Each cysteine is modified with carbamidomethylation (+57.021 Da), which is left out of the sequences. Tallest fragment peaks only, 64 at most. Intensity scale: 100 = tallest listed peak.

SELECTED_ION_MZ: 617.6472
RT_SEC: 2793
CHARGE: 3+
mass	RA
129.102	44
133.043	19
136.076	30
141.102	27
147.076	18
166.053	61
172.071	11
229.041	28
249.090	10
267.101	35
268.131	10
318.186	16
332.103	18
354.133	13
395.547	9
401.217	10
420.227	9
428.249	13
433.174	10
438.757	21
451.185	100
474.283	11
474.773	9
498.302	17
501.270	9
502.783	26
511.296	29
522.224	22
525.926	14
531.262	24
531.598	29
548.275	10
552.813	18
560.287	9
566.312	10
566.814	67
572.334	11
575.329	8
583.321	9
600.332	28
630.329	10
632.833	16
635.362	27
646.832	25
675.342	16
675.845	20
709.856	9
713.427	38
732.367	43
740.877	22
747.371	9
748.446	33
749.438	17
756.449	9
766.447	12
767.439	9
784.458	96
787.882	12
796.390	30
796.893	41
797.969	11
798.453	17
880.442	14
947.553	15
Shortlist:
1) REIVHIQAGQCGNQIGA - toss-up, 50%
2) REIVHLQAGQCGNQIGA - toss-up, 50%
I/L variants: identical fragment masses.
Precursor neutral mass: 1849.920 Da
Matched peaks, taking the likeliest candidate: 147.076 y2 | 498.302 b4 | 635.362 b5 | 318.186 b5^2+ | 748.446 b6 | 438.757 b7^2+ | 947.553 b8 | 474.283 b8^2+ | 502.783 b9^2+ | 566.814 b10^2+ | 646.832 b11^2+ | 675.342 b12^2+ | 732.367 b13^2+ | 796.390 b14^2+ | 787.882 b14-NH3^2+ | 332.103 internal CGN | 133.043 imm(C(cam)) | 675.845 b12^2+ 13C | 796.893 b14^2+ 13C

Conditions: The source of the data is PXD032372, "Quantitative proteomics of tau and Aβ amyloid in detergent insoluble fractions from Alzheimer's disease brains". The biological source of the sample is Homo sapiens. Conditions of this sample: material: frontal cortex; clinical group: Alzheimer's disease. Protease used: Lys-N. Instrument and fragmentation method: Orbitrap Eclipse, HCD.